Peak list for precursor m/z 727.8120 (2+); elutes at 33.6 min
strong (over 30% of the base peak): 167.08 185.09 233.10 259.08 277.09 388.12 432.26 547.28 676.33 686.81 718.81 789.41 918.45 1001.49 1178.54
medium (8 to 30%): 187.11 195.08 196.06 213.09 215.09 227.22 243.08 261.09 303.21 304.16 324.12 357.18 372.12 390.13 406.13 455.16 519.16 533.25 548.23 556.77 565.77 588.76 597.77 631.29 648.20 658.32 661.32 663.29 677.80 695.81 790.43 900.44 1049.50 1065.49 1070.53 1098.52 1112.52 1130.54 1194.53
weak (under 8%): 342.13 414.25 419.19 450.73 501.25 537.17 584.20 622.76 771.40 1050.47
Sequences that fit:
#1 EMEM[+15.9949]ELEDERK | 98%
Theoretical neutral mass: 1453.6065 Da; Error: +2.0 ppm; Matched intensity: 67%; Cleavages seen: 9 of 10; Neutral mass: 1453.609 Da; Residues the ladder does not order: R10-K11
Annotated peaks: y2 at 303.21, y3 at 432.26, y4 at 547.28, y5 at 676.33, y6 at 789.41, y7 at 918.45, y8 at 1065.49, y8^2+ at 533.25, y9 at 1194.53, y9^2+ at 597.77, y10^2+ at 663.29, b2 at 261.09, b3 at 390.13, b4 at 537.17, y3-H2O at 414.25, y5-H2O at 658.32, y6-H2O at 771.40, y7-H2O at 900.44, y7-H2O^2+ at 450.73, y8-CH4SO at 1001.49, y9-CH4SO at 1130.54, y9-CH4SO^2+ at 565.77, y9-H2O^2+ at 588.76, y10-CH4SO^2+ at 631.29, b2-H2O at 243.08, b3-H2O at 372.12, b4-H2O at 519.16, b5-H2O at 648.20, a2 at 233.10, prec-CH4SO^2+ at 695.81, prec-H2O^2+ at 718.81, internal-EM[+15.9949]-H2O at 259.08, internal-EM[+15.9949] at 277.09, internal-EM[+15.9949]E-H2O at 388.12, internal-EM[+15.9949]E at 406.13

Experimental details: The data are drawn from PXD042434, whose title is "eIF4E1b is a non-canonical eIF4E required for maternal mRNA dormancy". Biological source: Danio rerio. Proteolysis: trypsin. Ions fragmented via HCD.